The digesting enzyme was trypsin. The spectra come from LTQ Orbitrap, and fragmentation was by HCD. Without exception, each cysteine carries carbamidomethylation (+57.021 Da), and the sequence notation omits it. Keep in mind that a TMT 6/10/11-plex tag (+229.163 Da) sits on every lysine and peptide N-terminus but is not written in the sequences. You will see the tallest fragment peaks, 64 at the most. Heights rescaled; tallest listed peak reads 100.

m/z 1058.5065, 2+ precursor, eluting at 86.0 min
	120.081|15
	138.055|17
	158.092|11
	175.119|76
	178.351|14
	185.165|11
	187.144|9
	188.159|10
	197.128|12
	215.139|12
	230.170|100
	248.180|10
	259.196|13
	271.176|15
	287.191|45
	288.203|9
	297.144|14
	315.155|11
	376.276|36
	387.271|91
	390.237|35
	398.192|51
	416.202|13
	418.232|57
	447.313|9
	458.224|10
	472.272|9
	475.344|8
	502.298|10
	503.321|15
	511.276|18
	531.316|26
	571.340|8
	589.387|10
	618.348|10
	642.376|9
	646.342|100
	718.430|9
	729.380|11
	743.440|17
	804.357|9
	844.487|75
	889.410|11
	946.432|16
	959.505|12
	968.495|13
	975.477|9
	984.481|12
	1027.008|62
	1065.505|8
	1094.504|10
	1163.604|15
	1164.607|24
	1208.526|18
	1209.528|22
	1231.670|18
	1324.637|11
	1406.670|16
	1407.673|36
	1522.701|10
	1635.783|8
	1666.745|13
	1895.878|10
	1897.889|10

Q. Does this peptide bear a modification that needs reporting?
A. Yes - oxidation on M5.

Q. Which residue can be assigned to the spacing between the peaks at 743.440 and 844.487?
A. The residue mass of threonine (T) is 101.048, which matches the gap of 101.047.

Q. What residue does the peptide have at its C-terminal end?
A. R = arginine.

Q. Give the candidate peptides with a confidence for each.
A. GMLDM(+15.99)CGFDTGALDVIR 99%

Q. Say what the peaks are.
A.
y1	175.119
y2	288.203
y3	387.271
y4	502.298
y7	743.440
y8	844.487
y11	1163.604
b1	287.191
b2	418.232
b3	531.316
b4	646.342
y1-17	158.092
y2-17	271.176
y13-64	1406.670
b5-64	729.380
b6-64	889.410
b7-64	946.432
b9-64	1208.526
a1	259.196
a2	390.237
a3	503.321
a4	618.348
imm F	120.081
cleaved tag	230.170
b9-64 isotope	1209.528

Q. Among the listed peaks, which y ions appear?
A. y1, y2, y3, y4, y7, y8 and y11.

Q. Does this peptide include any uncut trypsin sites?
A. There are none.

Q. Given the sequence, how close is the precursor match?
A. Using the theoretical m/z of 1058.5074, one obtains an error of -0.8 ppm.